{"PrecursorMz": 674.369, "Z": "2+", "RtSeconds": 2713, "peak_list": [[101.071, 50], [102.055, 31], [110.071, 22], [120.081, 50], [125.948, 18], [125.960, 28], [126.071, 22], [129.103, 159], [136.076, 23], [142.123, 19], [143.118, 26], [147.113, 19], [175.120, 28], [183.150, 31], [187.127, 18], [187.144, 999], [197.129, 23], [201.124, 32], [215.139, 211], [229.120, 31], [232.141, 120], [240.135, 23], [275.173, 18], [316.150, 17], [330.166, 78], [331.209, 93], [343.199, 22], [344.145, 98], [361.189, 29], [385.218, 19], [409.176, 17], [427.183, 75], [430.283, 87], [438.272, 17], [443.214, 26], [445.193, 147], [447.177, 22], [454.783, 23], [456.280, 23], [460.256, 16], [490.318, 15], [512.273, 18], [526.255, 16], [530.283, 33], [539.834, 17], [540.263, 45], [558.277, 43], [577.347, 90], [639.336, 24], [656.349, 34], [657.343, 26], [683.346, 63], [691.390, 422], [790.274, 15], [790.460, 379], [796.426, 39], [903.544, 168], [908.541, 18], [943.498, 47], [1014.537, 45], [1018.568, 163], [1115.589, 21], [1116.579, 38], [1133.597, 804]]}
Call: TIDDLVNFVVGR
Confidence: 99%
PTMs: none
Elemental formula: C60H98N16O19
Monoisotopic mass: 1346.7194 Da
Explained intensity: 81%
Bonds covered: 10 of 11
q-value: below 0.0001
Taxon: Methanococcus maripaludis
Order taken from the database: T1-I2
Annotation:
120.08	F immonium
175.12	y1
187.14	a2
197.13	b2-H2O
201.12	int(ID-CO)
215.14	b2
229.12	int(ID)
232.14	y2
330.17	b3
331.21	y3
344.15	int(IDD)
361.19	int(VNF)
427.18	b4-H2O
430.28	y4
443.21	int(DDLV)
445.19	b4
460.26	int(VNFV)
530.28	a5
540.26	b5-H2O
558.28	b5
577.35	y5
639.34	b6-H2O
657.34	b6
691.39	y6
790.46	y7
903.54	y8
1018.57	y9
1115.59	y10-H2O
1133.60	y10

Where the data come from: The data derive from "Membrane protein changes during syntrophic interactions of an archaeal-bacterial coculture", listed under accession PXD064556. The study's record names Nitratidesulfovibrio vulgaris str. Hildenborough and Methanococcus maripaludis S2. Experimental condition: treatment: monoculture; material: whole cells; medium: CCMA medium, anaerobic, 37 °C; time: stationary phase. Cleaved with trypsin. Recorded with HCD fragmentation (instrument: Orbitrap Exploris 480).